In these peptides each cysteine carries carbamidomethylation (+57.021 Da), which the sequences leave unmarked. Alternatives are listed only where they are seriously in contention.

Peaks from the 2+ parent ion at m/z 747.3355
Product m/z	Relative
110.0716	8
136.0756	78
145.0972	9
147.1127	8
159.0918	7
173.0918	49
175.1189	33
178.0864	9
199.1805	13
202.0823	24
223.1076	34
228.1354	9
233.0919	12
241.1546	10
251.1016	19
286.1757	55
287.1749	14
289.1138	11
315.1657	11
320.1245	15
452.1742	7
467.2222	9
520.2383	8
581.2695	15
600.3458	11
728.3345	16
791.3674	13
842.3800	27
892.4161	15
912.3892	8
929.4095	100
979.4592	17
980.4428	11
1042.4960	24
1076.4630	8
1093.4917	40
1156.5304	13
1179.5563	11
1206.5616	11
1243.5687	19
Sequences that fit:
1. YSSNLSNFNYER [firm, 99%]
Molecular formula: C65H92N18O23
Calculated mass: 1492.6583 Da
Precursor mass error: -1.2 ppm
Share of listed intensity explained: 60%
Bond coverage: 9 of 11
Taxon: Mus musculus
Matched peaks: [(175.1189, "y1"), (467.2222, "y3"), (581.2695, "y4"), (728.3345, "y5"), (842.3800, "y6"), (929.4095, "y7"), (1042.4960, "y8"), (1156.5304, "y9"), (1243.5687, "y10"), (251.1016, "b2"), (452.1742, "b4"), (912.3892, "y7-NH3"), (233.0919, "b2-H2O"), (320.1245, "b3-H2O"), (223.1076, "a2"), (202.0823, "SN internal"), (228.1354, "NL internal"), (289.1138, "SSN internal"), (315.1657, "SNL internal"), (136.0756, "immonium Y")]

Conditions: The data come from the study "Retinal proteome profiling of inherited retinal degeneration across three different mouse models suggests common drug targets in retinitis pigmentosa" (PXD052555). This one is from Mus musculus. Sample conditions: material: retina; genotype: wild type; health: healthy; time: postnatal day 38; setting: dark rearing to postnatal day 28, then cyclic light rearing for 9 days; sex: female. For digestion, trypsin was used. Instrument: Q Exactive, HCD.